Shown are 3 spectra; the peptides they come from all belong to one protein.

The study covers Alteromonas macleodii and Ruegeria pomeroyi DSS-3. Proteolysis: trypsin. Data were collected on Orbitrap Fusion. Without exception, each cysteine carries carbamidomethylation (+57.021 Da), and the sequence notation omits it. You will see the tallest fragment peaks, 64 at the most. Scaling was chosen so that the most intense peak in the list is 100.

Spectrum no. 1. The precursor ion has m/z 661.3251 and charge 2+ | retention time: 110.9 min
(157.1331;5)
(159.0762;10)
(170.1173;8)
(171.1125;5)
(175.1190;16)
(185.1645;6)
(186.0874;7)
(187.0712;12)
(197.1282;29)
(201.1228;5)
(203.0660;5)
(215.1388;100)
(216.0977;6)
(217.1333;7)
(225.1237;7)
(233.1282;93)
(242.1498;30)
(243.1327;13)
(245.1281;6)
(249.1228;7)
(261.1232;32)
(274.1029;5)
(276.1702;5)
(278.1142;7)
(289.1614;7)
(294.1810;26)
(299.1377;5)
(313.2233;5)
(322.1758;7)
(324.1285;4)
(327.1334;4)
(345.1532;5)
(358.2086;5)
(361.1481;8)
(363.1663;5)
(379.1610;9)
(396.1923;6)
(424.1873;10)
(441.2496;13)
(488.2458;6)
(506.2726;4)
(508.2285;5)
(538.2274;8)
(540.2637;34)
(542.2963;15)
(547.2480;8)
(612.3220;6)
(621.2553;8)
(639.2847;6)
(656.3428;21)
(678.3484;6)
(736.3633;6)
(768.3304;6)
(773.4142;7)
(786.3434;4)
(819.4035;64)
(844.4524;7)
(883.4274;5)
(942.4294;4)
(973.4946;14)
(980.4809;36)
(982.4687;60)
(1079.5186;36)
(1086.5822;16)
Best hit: ELPYYNTFFK
Certainty: 99%
Fragment ions:
| m/z | ion |
|---|---|
| 215.1388 | a2 |
| 233.1282 | int. PY-CO |
| 819.4035 | y6 |
| 982.4687 | y7 |
| 1079.5186 | y8 |
| 540.2637 | y8^2 |
| 261.1232 | int. PY |
| 294.1810 | y2 |
| 656.3428 | y5 |
| 542.2963 | y4 |
| 441.2496 | y3 |
| 243.1327 | b2 |
| 424.1873 | int. PYY |
| 379.1610 | int. YNT |
| 538.2274 | int. PYYN |
| 361.1481 | int. YNT-H2O |
| 225.1237 | b2-H2O |
| 278.1142 | int. YN |
| 322.1758 | b3-H2O |
| 249.1228 | int. TF |
| 216.0977 | int. NT |
| 396.1923 | int. TFF |
| 345.1532 | int. NTF-H2O |
| 363.1663 | int. NTF |
| 276.1702 | y2-H2O |
| 299.1377 | int. YY-CO |
| 327.1334 | int. YY |
| 786.3434 | int. PYYNTF |

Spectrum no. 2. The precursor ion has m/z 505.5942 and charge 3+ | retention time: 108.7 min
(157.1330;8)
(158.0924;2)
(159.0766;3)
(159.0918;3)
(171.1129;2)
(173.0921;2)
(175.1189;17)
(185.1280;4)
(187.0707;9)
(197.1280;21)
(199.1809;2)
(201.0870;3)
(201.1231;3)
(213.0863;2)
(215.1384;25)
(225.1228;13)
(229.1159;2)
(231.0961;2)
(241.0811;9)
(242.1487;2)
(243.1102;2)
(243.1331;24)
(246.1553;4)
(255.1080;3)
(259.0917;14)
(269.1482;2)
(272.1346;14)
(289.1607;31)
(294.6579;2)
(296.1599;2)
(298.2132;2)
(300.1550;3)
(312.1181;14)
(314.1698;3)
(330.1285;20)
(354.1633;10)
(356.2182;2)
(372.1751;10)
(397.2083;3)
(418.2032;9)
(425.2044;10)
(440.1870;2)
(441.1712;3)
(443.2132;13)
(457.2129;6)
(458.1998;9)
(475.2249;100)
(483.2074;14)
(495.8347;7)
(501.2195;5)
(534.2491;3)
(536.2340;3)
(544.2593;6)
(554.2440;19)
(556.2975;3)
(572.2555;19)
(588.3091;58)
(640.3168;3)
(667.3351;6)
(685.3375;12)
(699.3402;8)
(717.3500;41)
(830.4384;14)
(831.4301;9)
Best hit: ELEEAILELGENR
Certainty: 99%
Fragment ions:
| m/z | ion |
|---|---|
| 475.2249 | y4 |
| 588.3091 | y5 |
| 717.3500 | y6 |
| 289.1607 | y2 |
| 215.1384 | a2 |
| 243.1331 | b2 |
| 330.1285 | int. EEA |
| 572.2555 | b5 |
| 554.2440 | b5-H2O |
| 175.1189 | y1 |
| 259.0917 | int. EE |
| 483.2074 | b4-H2O |
| 830.4384 | y7 |
| 312.1181 | int. EEA-H2O |
| 272.1346 | y2-NH3 |
| 443.2132 | int. LEEA |
| 225.1228 | b2-H2O |
| 685.3375 | b6 |
| 354.1633 | b3-H2O |
| 372.1751 | b3 |
| 241.0811 | int. EE-H2O |
| 187.0707 | int. GE |
| 418.2032 | y3 |
| 458.1998 | y4-NH3 |
| 699.3402 | y6-H2O |
| 157.1330 | int. AI-CO |
| 544.2593 | a5 |
| 457.2129 | y4-H2O |
| 501.2195 | b4 |
| 185.1280 | int. AI |
| 201.0870 | int. EA |
| 314.1698 | int. EAI |
| 300.1550 | int. ELG |
| 159.0766 | int. GE-CO |
| 294.6579 | y5^2 |
| 171.1129 | int. LG |
| 298.2132 | int. AIL |
| 356.2182 | int. ILE |
| 173.0921 | int. EA-CO |
| 158.0924 | y1-NH3 |
| 231.0961 | int. EE-CO |
| 296.1599 | int. EAI-H2O |

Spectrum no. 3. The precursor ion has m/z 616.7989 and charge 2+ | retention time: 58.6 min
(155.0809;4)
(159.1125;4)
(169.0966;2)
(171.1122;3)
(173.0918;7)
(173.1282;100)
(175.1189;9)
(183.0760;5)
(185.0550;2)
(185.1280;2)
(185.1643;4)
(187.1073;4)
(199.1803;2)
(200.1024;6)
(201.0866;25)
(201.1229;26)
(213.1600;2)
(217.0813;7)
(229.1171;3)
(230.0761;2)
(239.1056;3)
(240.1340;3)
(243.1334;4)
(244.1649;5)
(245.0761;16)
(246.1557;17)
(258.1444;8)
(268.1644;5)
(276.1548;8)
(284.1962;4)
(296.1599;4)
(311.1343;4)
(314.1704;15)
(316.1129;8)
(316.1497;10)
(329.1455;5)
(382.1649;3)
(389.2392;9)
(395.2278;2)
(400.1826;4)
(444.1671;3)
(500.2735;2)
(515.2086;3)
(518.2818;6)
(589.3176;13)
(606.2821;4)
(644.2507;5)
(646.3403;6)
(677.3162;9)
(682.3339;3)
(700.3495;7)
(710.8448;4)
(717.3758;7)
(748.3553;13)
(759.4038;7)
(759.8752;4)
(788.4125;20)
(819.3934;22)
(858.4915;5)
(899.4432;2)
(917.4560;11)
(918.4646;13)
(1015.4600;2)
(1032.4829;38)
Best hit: SLDEAQAEIEK
Certainty: 90%
Fragment ions:
| m/z | ion |
|---|---|
| 173.1282 | a2 |
| 1032.4829 | y9 |
| 201.1229 | b2 |
| 788.4125 | y7 |
| 245.0761 | int. DE |
| 589.3176 | y5 |
| 917.4560 | y8 |
| 316.1497 | b3 |
| 389.2392 | y3 |
| 316.1129 | int. DEA |
| 258.1444 | y2-H2O |
| 276.1548 | y2 |
| 717.3758 | y6 |
| 700.3495 | y6-NH3 |
| 217.0813 | int. DE-CO |
| 200.1024 | int. AQ |
| 518.2818 | y4 |
| 329.1455 | int. EAQ |
| 243.1334 | int. EI |
| 400.1826 | int. EAQA |
| 311.1343 | int. EAQ-H2O |
| 229.1171 | int. LD |
| 500.2735 | y4-H2O |
| 899.4432 | y8-H2O |
| 1015.4600 | y9-NH3 |
Probable co-eluting peptide: EALVAAATSGDAR, charge 2, m/z 616.32; its peaks: y1 175.1189, b2 201.0866, y2 246.1557, b3 314.1704, y6 606.2821, y7 677.3162, y8 748.3553, y9 819.3934, y10 918.4646

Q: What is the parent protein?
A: Aminotransferase, class III (SPO3471, Q5LMU1, Ruegeria pomeroyi).

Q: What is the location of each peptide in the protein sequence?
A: ELPYYNTFFK (84-93), ELEEAILELGENR (209-221), SLDEAQAEIEK (446-456).

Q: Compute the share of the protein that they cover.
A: 34 of 464 residues (7%).